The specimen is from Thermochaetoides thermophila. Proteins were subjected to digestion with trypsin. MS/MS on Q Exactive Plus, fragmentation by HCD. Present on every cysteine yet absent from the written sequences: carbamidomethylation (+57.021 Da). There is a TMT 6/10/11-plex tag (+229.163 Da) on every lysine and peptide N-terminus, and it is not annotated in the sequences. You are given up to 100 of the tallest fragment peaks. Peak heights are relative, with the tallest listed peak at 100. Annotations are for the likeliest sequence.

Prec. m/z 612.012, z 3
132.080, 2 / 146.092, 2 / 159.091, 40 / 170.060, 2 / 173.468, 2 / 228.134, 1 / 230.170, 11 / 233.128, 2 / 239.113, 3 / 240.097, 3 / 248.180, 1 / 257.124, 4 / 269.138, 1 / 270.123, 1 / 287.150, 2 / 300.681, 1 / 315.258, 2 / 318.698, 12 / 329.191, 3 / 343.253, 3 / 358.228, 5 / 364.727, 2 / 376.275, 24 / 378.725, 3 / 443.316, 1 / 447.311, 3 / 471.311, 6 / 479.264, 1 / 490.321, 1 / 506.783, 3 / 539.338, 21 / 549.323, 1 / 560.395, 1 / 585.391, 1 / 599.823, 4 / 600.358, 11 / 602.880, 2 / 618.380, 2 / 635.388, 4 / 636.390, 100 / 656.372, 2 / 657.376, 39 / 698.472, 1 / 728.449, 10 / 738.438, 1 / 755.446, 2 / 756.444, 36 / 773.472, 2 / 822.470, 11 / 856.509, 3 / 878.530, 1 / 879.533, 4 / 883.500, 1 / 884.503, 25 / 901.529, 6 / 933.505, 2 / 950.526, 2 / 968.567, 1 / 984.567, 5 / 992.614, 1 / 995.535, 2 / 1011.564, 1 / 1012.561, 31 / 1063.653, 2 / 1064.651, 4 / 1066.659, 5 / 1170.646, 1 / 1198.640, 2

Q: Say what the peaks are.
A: W immonium at 159.09 | internal-VQ at 228.13 | tag ion at 230.17 | internal-QQ at 257.12 | y3++ at 318.70 | b1 at 358.23 | y1 at 376.28 | a2 at 443.32 | b2 at 471.31 | y2 at 539.34 | b3 at 600.36 | y3-H2O at 618.38 | y3 at 636.39 | b4 at 657.38 | a5 at 728.45 | b5-H2O at 738.44 | b5 at 756.44 | y4 at 822.47 | a6 at 856.51 | b6 at 884.50 | y5-NH3 at 933.51 | y5 at 950.53 | a7 at 984.57 | b7-NH3 at 995.54 | b7 at 1012.56 | a8 at 1170.65 | b8 at 1198.64

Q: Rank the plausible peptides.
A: QIEGVQQWPYK
Chance of being right: 99%

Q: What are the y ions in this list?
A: y1, y2, y3, y4 and y5.

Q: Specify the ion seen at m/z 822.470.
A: Peak at m/z 822.470, assigned y4: the last 4 residues (WPYK), charge 1+.